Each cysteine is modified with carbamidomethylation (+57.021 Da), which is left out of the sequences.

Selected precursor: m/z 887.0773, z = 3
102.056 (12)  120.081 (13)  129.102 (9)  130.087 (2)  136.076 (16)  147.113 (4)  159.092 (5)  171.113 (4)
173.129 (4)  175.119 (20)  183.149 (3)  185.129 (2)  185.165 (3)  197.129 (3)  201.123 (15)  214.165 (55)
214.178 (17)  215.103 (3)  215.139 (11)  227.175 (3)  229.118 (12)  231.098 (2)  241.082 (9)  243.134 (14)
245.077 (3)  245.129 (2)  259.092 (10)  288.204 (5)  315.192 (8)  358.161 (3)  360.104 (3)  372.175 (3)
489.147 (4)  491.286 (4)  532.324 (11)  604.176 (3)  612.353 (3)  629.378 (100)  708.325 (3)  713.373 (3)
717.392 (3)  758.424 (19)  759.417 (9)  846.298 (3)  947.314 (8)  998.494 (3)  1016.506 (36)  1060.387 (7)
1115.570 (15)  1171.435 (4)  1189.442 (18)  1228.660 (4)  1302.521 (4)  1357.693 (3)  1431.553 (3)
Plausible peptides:
- VDDEEDEDLEIELVEEEPPFLR	99%
PTMs: none | Explained intensity: 72% | Bonds covered: 13 of 21 | Observed mass: 2658.210 Da | Residues the ladder does not order: V1-D2, D3-D8, P19-F20
Peak identities:
102.056 (12)(E immonium)  120.081 (13)(F immonium)  129.102 (9)(?)  130.087 (2)(?)  136.076 (16)(?)  147.113 (4)(?)  159.092 (5)(?)  171.113 (4)(?)
173.129 (4)(?)  175.119 (20)(y(1))  183.149 (3)(?)  185.129 (2)(?)  185.165 (3)(?)  197.129 (3)(?)  201.123 (15)(DL-CO internal)  214.165 (55)(?)
214.178 (17)(?)  215.103 (3)(b(2))  215.139 (11)(LE-CO internal)  227.175 (3)(?)  229.118 (12)(DL internal)  231.098 (2)(EE-CO internal)  241.082 (9)(EE-H2O internal)  243.134 (14)(LE internal)
245.077 (3)(DE internal)  245.129 (2)(PF internal)  259.092 (10)(EE internal)  288.204 (5)(y(2))  315.192 (8)(y(5) 2+)  358.161 (3)(EDL internal)  360.104 (3)(DDE internal)  372.175 (3)(EIE internal)
489.147 (4)(DDEE internal)  491.286 (4)(?)  532.324 (11)(y(4))  604.176 (3)(?)  612.353 (3)(y(5)-NH3)  629.378 (100)(y(5))  708.325 (3)(?)  713.373 (3)(?)
717.392 (3)(?)  758.424 (19)(y(6))  759.417 (9)(?)  846.298 (3)(?)  947.314 (8)(b(8))  998.494 (3)(y(8)-H2O)  1016.506 (36)(y(8))  1060.387 (7)(b(9))
1115.570 (15)(y(9))  1171.435 (4)(b(10)-H2O)  1189.442 (18)(b(10))  1228.660 (4)(y(10))  1302.521 (4)(b(11))  1357.693 (3)(y(11))  1431.553 (3)(b(12))

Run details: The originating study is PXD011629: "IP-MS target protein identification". Proteins were cut into peptides with trypsin. How were the ions fragmented? By HCD.